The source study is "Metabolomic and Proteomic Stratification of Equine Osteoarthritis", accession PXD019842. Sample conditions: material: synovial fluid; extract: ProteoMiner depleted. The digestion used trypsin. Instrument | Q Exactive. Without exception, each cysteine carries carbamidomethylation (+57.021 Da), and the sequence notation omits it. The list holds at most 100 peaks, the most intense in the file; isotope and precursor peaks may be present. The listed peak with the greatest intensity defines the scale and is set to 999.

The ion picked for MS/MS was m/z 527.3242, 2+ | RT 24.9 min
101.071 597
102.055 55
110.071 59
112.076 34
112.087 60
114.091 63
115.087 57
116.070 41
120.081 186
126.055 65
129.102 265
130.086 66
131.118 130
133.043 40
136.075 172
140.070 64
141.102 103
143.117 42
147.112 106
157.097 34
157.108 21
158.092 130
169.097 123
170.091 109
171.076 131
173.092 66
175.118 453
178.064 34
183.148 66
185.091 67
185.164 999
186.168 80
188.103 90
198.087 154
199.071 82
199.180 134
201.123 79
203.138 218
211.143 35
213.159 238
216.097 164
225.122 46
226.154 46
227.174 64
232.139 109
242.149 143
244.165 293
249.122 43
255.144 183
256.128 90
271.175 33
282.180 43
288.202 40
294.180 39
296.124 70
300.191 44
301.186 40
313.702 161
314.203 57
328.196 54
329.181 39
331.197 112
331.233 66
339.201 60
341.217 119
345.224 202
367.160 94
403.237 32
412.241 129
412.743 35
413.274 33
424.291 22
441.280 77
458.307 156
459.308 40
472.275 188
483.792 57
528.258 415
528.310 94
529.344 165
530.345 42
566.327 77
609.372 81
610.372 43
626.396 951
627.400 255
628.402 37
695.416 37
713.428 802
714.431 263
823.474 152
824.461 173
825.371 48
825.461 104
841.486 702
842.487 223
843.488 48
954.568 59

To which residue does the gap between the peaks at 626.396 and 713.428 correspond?
They sit 87.032 apart, and that matches serine (S) (residue mass 87.032).

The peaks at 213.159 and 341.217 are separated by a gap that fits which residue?
Observed difference: 128.058. Matching residue: glutamine (Q). Residue mass: 128.059.

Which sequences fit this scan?
VLQSPALGLR (99%)

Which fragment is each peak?
175.118 -> y1 | 288.202 -> y2 | 345.224 -> y3 | 458.307 -> y4 | 529.344 -> y5 | 626.396 -> y6 | 313.702 -> y6^2 | 713.428 -> y7 | 841.486 -> y8 | 954.568 -> y9 | 213.159 -> b2 | 341.217 -> b3 | 157.108 -> y1-H2O | 158.092 -> y1-NH3 | 271.175 -> y2-NH3 | 328.196 -> y3-NH3 | 441.280 -> y4-NH3 | 609.372 -> y6-NH3 | 695.416 -> y7-H2O | 823.474 -> y8-H2O | 824.461 -> y8-NH3 | 412.241 -> y8-H2O^2 | 185.164 -> a2 | 141.102 -> internal PA-CO | 157.097 -> internal SP-CO | 169.097 -> internal PA | 185.091 -> internal SP | 188.103 -> internal QS-CO | 198.087 -> internal QS-H2O | 216.097 -> internal QS | 242.149 -> internal LQ | 256.128 -> internal SPA | 282.180 -> internal PAL | 329.181 -> internal LQS | 339.201 -> internal PALG | 101.071 -> immonium Q | 112.087 -> immonium R-NH3 | 186.168 -> a2 13C | 314.203 -> y6^2 13C | 412.743 -> y8-H2O^2 13C | 459.308 -> y4 13C | 530.345 -> y5 13C | 610.372 -> y6-NH3 13C | 627.400 -> y6 13C | 628.402 -> y6 13C2 | 714.431 -> y7 13C | 825.461 -> y8-NH3 13C | 842.487 -> y8 13C | 843.488 -> y8 13C2

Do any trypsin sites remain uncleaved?
Missed cleavages: none.

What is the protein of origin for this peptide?
Ras GTPase-activating-like protein IQGAP1 (IQGAP1, A0A3Q2HXB2), residues 519 to 528.

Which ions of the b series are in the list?
b2 and b3.